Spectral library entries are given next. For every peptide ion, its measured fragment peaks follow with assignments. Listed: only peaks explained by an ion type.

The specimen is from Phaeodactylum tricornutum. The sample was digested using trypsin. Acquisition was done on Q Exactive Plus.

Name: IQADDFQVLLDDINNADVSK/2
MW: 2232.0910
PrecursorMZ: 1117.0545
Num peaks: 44
200.103 11 internal QA
225.123 19 b2-17
228.134 9 internal QV
234.144 36 y2
242.149 84 b2
263.101 9 internal DF
276.133 20 internal FQ
302.097 23 internal ADD
313.187 21 b3
315.129 17 internal QAD
333.212 19 y3
344.145 11 internal LDD
375.202 10 internal FQV
378.128 10 internal DDF
391.161 19 internal DFQ
428.214 12 b4
430.157 18 internal QADD
448.239 30 y4
449.165 15 internal ADDF
490.229 11 internal DFQV
506.185 11 internal DDFQ
519.277 23 y5
525.230 13 b5-18
543.236 15 b5
633.320 29 y6
690.307 20 b6
730.339 11 y7-17
747.361 49 y7
801.343 10 b7-17
818.365 14 b7
860.447 32 y8
900.413 9 b8-17
917.434 23 b8
975.474 37 y9
1090.500 70 y10
1203.583 74 y11
1299.635 11 y12-17
1316.667 100 y12
1415.736 48 y13
1526.767 18 y14-17
1543.797 16 y14
1690.859 10 y15
1691.858 11 y15 iso1
1991.942 12 y18
Reliability: high

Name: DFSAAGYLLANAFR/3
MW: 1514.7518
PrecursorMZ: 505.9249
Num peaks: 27
120.080 61 immonium F
131.081 14 internal SA-28
136.075 57 immonium Y
157.133 5 internal LA-28
158.091 16 y1-17
159.076 7 internal SA
175.118 25 y1
185.127 6 internal LA
186.087 6 internal AN
230.113 4 internal SAA
235.106 100 a2
257.122 6 internal ANA
263.101 15 b2
287.132 5 internal SAAG
292.126 6 internal AGY
305.160 24 y2-17
322.185 15 y2
332.123 6 b3-18
376.192 7 y3-17
393.221 17 y3
403.158 5 b4-18
490.237 7 y4-17
549.229 5 b6
561.271 6 y5-17
578.301 100 y5
691.386 59 y6
804.465 19 y7
Reliability: high

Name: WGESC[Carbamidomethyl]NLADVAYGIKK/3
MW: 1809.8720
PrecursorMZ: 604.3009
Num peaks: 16
129.102 44 y1-18
130.086 9 y1-17
136.075 100 immonium Y
147.112 16 y1
159.091 38 immonium W
275.206 13 y2
286.137 7 internal ADV
292.128 6 internal AYG
445.311 12 y4
608.375 15 y5
679.411 21 y6
717.226 17 b6-17
734.250 8 b6
778.485 9 y7
893.505 24 y8
964.543 22 y9
Reliability: high